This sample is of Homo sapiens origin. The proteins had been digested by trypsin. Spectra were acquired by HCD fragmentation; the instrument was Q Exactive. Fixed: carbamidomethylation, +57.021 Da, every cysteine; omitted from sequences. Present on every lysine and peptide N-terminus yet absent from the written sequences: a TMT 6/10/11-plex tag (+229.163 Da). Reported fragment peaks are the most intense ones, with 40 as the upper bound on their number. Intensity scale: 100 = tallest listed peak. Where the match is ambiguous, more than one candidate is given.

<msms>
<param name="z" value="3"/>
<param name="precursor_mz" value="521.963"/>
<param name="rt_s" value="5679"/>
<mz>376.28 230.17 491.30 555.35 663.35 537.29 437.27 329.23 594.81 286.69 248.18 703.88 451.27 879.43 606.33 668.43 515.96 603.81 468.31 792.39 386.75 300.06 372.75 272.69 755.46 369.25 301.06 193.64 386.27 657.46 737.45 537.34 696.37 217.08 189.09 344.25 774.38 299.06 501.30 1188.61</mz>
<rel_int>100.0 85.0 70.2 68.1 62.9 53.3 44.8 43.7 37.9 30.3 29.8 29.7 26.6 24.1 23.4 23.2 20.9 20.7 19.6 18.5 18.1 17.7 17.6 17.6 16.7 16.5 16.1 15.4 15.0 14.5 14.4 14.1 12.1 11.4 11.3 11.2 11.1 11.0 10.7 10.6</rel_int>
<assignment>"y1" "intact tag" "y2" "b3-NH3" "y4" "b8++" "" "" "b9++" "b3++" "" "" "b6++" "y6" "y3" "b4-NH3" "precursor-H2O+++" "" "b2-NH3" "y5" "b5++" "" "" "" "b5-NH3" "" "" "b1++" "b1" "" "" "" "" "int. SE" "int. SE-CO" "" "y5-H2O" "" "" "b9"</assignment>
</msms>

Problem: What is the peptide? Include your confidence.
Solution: RVSISEGDDK (0.99)

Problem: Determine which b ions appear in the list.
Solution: b1, b3, b5, b6, b8 and b9.

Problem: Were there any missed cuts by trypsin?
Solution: Yes, 1; the enzyme did not cut after R1.